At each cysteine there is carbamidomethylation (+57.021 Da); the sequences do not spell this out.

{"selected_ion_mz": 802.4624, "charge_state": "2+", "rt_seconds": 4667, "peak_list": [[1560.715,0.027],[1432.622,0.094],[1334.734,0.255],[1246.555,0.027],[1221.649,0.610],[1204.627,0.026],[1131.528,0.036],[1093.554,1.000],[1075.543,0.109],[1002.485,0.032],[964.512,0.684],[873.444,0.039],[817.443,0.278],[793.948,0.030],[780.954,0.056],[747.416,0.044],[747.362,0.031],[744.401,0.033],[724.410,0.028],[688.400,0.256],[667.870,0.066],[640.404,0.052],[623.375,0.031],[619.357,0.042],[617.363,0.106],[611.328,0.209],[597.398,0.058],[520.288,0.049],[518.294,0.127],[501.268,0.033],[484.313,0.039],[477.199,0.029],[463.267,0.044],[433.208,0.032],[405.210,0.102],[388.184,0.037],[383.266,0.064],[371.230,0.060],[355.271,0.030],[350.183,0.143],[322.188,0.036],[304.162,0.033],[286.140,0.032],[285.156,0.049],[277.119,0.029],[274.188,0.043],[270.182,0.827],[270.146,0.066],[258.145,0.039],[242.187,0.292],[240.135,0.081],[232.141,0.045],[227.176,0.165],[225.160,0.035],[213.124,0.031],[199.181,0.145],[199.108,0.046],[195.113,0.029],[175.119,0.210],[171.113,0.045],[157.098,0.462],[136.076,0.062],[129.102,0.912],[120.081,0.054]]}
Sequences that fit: {"(carb)-LLLKEFEAVLTER": "high"}
Modifications: carbamylation on the N-terminus | Elemental formula: C73H122N18O22 | Monoisotopic mass: 1602.8981 Da | Bond coverage: 12 of 12 | Species: Homo sapiens
Fragment assignments: 175.119 (y1), 304.162 (y2), 405.210 (y3), 518.294 (y4), 617.363 (y5), 688.400 (y6), 817.443 (y7), 964.512 (y8), 1093.554 (y9), 1221.649 (y10), 611.328 (y10 2+), 1334.734 (y11), 667.870 (y11 2+), 724.410 (y12 2+), 157.098 (b1), 270.182 (b2), 383.266 (b3), 640.404 (b5), 388.184 (y3-NH3), 501.268 (y4-NH3), 1075.543 (y9-H2O), 1204.627 (y10-NH3), 623.375 (b5-NH3), 129.102 (a1), 242.187 (a2), 355.271 (a3), 793.948 (precursor-NH3 2+), 171.113 (AV internal), 199.181 (LL-CO internal), 227.176 (LL internal), 240.135 (KE-H2O internal), 258.145 (KE internal), 277.119 (EF internal), 371.230 (LKE internal), 477.199 (EFEA internal), 484.313 (LLKE internal), 120.081 (imm F)

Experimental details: The origin of the sample is Homo sapiens. Conditions of this sample: clinical group: histologically normal; time: adult; material: natural killer cells; extract: basic reversed-phase peptide fractionation; method: basic reversed-phase fractionation, LTQ Orbitrap Elite; fraction: 14. Protein cleavage by trypsin. Frag. method: HCD.